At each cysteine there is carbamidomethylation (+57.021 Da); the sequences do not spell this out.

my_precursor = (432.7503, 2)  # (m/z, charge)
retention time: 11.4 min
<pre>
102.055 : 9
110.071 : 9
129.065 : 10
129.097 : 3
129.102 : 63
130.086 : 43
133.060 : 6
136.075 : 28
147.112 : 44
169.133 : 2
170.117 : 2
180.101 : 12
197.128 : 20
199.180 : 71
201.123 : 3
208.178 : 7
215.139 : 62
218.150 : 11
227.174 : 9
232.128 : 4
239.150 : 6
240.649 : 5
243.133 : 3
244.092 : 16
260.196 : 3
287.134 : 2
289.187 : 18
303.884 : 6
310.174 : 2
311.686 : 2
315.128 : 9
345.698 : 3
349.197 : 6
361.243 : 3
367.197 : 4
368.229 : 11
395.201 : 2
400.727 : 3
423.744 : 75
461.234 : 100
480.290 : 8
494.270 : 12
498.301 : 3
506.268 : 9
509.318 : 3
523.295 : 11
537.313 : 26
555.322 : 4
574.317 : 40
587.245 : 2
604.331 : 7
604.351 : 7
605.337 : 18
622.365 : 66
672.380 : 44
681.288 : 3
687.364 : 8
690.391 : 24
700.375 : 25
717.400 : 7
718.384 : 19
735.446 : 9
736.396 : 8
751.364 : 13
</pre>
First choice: EIVRGYK
Conf.: near certain
PTMs: none
Formula: C39H65N11O11
Monoisotopic mass: 863.4865 Da
Precursor error: -0.5 ppm
Matched intensity: 53%
Bond coverage: 6 of 6
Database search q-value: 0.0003
Protein: 14 kDa phosphohistidine phosphatase (PHPT1, Q9NRX4)
Taxon: Homo sapiens
Neutral mass: 863.486 Da
Order not shown by the fragments: none
Annotation: 147.112: y1 +K, 310.174: y2 +Y, 367.197: y3 +G, 523.295: y4 +R, 622.365: y5 +V, 311.686: y5^2, 735.446: y6 +I, 368.229: y6^2, 243.133: b2 +EI, 498.301: b4 +VR, 555.322: b5 +G, 718.384: b6 +Y, 129.102: y1-18, 130.086: y1-17, 506.268: y4-17, 605.337: y5-17, 480.290: b4-18, 240.649: b4-18^2, 537.313: b5-18, 700.375: b6-18, 102.055: a1, 215.139: a2, 690.391: a6, 423.744: precursor-18^2, 136.075: imm Y

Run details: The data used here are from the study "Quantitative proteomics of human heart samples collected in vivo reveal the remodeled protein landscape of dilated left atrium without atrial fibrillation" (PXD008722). The sample derives from Homo sapiens. The sample: material: right atrium biopsy; clinical group: mitral valve regurgitation; fraction: 12. Proteins were digested with trypsin. Instrument: Q Exactive; fragmentation: HCD.